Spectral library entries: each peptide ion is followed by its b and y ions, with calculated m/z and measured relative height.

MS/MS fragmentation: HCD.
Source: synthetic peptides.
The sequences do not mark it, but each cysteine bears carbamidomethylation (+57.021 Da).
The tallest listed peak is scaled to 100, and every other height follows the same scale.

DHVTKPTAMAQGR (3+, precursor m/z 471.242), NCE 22
253.093	80	b2
352.162	20	b3
416.211	20	y8(2+)
431.236	20	y4
530.782	40	y10(2+)
562.277	20	y5
580.316	100	y11(2+)
831.414	20	y8

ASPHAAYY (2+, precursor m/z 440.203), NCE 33
159.076	19	b2
182.081	100	y1
268.135	2	b6(2+)
345.145	12	y2
393.188	20	b4
464.225	40	b5
535.262	51	b6
624.278	5	y5
698.326	11	b7
721.330	10	y6

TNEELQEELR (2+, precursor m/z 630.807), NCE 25
175.119	20	y1
216.098	100	b2
288.203	25	y2
337.677	1	y5(2+)
345.140	43	b3
394.219	3	y6(2+)
417.246	25	y3
474.183	31	b4
523.262	6	y8(2+)
546.288	54	y4
580.283	11	y9(2+)
587.267	14	b5
674.347	84	y5
715.326	4	b6
787.431	70	y6
844.368	2	b7
916.473	47	y7
973.411	2	b8
1045.516	63	y8
1086.495	1	b9
1159.559	2	y9

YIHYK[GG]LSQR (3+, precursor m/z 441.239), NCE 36
175.119	65	y1
277.155	4	b2
303.178	16	y2
390.210	100	y3
414.214	53	b3
466.753	10	b6(2+)
503.294	80	y4
523.281	24	y7(2+)
577.277	10	b4
745.432	25	y5
908.495	42	y6

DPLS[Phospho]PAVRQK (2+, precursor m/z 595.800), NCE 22
147.113	2	y1
213.087	3	b2
275.171	2	y2
326.171	2	b3
431.272	8	y3
433.218	7	y7(2+)
489.760	10	y8(2+)
493.169	7	b4
530.341	2	y4
538.287	100	y9(2+)
601.378	1	y5
698.431	23	y6
760.328	3	b7
865.429	6	y7
916.429	2	b8
978.513	1	y8
1044.487	1	b9

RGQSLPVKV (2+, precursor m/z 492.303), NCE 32
118.086	2	y1
246.181	38	y2
271.656	8	b5(2+)
320.182	7	b6(2+)
345.250	1	y3
429.220	12	b4
442.302	6	y4
542.305	75	b5
639.357	4	b6
738.426	100	b7
866.521	3	b8

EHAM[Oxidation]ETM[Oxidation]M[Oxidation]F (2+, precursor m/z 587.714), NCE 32
166.086	32	y1
267.109	88	b2
313.122	95	y2
338.146	32	b3
358.139	17	b6(2+)
431.657	32	b7(2+)
460.157	16	y3
485.181	25	b4
505.175	6	b8(2+)
614.224	32	b5
715.272	52	b6
862.307	100	b7
1009.342	13	b8

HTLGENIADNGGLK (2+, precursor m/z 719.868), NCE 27
147.113	22	y1
239.114	100	b2
260.197	6	y2
352.198	10	b3
374.240	4	y4
409.219	4	b4
488.283	27	y5
538.262	6	b5
544.273	4	y11(2+)
603.310	8	y6
651.338	4	y13(2+)
652.305	6	b6
674.347	22	y7
765.389	12	b7
787.431	8	y8
836.426	4	b8
901.474	14	y9
951.453	14	b9
1087.538	43	y11
1179.539	8	b12
1200.622	92	y12
1292.623	12	b13
1301.670	33	y13

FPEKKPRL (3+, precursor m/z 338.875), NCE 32
132.102	7	y1
193.132	4	y3(2+)
245.128	2	b2
288.203	6	y2
321.227	10	y5(2+)
385.256	100	y3
385.748	7	y6(2+)
434.274	41	y7(2+)
513.351	56	y4
641.446	85	y5
770.488	68	y6

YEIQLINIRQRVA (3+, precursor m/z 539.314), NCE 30
293.113	27	b2
406.197	2	b3
428.759	4	y7(2+)
473.283	1	y4
485.301	10	y8(2+)
541.843	26	y9(2+)
605.873	55	y10(2+)
662.415	100	y11(2+)
726.936	32	y12(2+)

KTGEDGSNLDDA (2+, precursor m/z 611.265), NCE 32
205.082	91	y2
230.150	7	b2
287.171	2	b3
320.109	16	y3
338.151	3	b7(2+)
395.172	8	b8(2+)
416.214	15	b4
433.193	4	y4
451.714	12	b9(2+)
509.228	4	b10(2+)
531.241	25	b5
566.741	3	b11(2+)
588.262	13	b6
675.294	22	b7
789.337	100	b8
902.421	29	b9
1017.448	44	b10
1132.475	7	b11

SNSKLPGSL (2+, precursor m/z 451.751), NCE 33
132.102	66	y1
202.082	40	b2
219.134	35	y2
373.208	100	y4
486.292	17	y5
530.293	29	b5
614.387	11	y6
701.419	22	y7

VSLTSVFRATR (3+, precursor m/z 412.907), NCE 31
175.119	10	y1
187.108	7	b2
300.192	3	b3
347.204	2	y3
418.741	8	y7(2+)
469.264	28	y8(2+)
525.806	48	y9(2+)
569.322	100	y10(2+)

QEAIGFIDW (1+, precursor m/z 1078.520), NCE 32
205.097	32	y1
258.108	37	b2
320.124	32	y2
329.146	100	b3
433.208	27	y3
442.230	17	b4
499.251	13	b5
646.320	17	b6
750.382	6	y6